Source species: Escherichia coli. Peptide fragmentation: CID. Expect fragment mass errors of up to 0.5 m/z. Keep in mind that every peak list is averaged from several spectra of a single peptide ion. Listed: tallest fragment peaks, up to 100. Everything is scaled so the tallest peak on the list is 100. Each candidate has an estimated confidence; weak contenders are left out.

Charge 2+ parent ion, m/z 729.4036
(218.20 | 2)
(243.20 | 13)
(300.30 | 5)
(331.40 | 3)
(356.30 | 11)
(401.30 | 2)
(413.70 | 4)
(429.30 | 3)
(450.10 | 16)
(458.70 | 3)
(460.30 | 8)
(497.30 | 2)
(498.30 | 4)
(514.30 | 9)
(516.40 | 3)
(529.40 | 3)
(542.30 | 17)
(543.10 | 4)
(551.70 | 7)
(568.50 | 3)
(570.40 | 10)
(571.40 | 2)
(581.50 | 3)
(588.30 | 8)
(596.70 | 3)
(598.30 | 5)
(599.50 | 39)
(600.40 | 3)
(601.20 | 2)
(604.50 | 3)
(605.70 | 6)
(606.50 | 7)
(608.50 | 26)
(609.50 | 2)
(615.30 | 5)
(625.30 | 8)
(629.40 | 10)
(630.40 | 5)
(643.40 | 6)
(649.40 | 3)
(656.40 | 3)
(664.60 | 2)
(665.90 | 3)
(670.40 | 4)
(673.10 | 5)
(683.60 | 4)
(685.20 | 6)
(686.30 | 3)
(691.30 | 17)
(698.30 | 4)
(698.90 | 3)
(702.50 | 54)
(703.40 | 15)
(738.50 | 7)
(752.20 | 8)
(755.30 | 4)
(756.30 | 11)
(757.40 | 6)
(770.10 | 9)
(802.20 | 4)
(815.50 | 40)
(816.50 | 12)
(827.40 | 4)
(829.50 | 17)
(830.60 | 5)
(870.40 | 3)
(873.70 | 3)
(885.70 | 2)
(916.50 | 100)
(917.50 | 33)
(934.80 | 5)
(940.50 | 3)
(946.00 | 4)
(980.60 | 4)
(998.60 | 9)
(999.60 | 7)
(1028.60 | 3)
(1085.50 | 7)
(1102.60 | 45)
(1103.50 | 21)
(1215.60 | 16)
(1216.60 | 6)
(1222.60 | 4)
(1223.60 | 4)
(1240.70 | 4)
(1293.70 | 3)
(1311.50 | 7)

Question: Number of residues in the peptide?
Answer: Residue count: 12.

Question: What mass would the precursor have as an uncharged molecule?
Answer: Neutral mass = 2 × (m/z − 1.00728) = 1456.793 Da.

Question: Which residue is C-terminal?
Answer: Lysine, written K.

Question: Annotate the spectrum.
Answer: y2 +AK (218.20), y3 +L (331.40), y4 +E (460.30), y5 +Q (588.30), y6 +N (702.50), y7 +L (815.50), y8 +T (916.50), y9 +W (1102.60), y10 +L (1215.60), y10++ (608.50), b2 +LE (243.20), b3 +L (356.30), b4 +W (542.30), b5 +T (643.40), b7 +LN (870.40), b8 +Q (998.60), b10 +EL (1240.70), y5-H2O (570.40), y10-H2O++ (599.50), b5-H2O (625.30), b6-H2O (738.50), b8-H2O (980.60), b10-H2O (1222.60), b11-H2O (1293.70), a4 (514.30), a5 (615.30), y6 isotope (703.40), y7 isotope (816.50), y8 isotope (917.50), b8 isotope (999.60), y9 isotope (1103.50), y10 isotope (1216.60)

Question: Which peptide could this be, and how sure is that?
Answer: LELWTLNQELAK
Certainty: 99%

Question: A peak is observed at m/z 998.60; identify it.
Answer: The ion at m/z 998.60 is b8, corresponding to the first 8 residues (LELWTLNQ), charge 1+.

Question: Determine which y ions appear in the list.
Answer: y2, y3, y4, y5, y6, y7, y8, y9 and y10.